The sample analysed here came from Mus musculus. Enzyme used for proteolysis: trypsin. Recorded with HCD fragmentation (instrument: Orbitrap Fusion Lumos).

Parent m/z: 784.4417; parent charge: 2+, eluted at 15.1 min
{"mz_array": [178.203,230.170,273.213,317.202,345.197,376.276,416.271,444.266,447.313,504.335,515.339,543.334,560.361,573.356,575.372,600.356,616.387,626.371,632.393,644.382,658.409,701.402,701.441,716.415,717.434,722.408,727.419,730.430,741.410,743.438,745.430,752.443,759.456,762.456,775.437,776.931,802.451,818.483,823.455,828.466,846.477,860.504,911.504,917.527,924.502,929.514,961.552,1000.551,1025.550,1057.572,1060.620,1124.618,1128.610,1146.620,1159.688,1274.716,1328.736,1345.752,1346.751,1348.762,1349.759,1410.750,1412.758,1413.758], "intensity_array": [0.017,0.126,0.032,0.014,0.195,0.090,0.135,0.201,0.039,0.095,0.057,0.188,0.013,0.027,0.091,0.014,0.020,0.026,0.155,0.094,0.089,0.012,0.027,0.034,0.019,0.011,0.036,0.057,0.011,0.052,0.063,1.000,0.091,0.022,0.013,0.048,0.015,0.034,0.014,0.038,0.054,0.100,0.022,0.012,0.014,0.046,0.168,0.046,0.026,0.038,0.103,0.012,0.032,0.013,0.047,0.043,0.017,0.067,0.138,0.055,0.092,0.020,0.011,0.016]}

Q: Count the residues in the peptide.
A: The peptide has 11 residues.

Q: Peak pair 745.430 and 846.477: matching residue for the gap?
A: Gap of 101.047 observed, consistent with residue mass 101.048 for threonine (T).

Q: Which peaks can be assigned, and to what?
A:
* 376.28 = y(1) +K(+229.16)
* 447.31 = y(2) +A
* 504.34 = y(3) +G
* 575.37 = y(4) +A
* 722.41 = y(5) +M(+15.99)
* 823.46 = y(6) +T
* 924.50 = y(7) +T
* 1025.55 = y(8) +T
* 1124.62 = y(9) +V
* 345.20 = b(1) +(+229.16)-D
* 444.27 = b(2) +V
* 543.33 = b(3) +V
* 644.38 = b(4) +T
* 745.43 = b(5) +T
* 846.48 = b(6) +T
* 658.41 = y(5)-CH4SO
* 759.46 = y(6)-CH4SO
* 860.50 = y(7)-CH4SO
* 961.55 = y(8)-CH4SO
* 1060.62 = y(9)-CH4SO
* 1159.69 = y(10)-CH4SO
* 626.37 = b(4)-H2O
* 727.42 = b(5)-H2O
* 828.47 = b(6)-H2O
* 929.51 = b(7)-CH4SO
* 1000.55 = b(8)-CH4SO
* 1057.57 = b(9)-CH4SO
* 1128.61 = b(10)-CH4SO
* 317.20 = a(1)
* 416.27 = a(2)
* 515.34 = a(3)
* 616.39 = a(4)
* 717.43 = a(5)
* 818.48 = a(6)
* 752.44 = prec-CH4SO++
* 775.44 = prec-H2O++
* 230.17 = tag ion

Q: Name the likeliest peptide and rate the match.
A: (+229.16)-DVVTTTM(+15.99)AGAK(+229.16)
How sure: very high

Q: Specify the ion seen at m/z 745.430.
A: That peak, m/z 745.430, is b(5): the first 5 residues (DVVTT), charge 1+.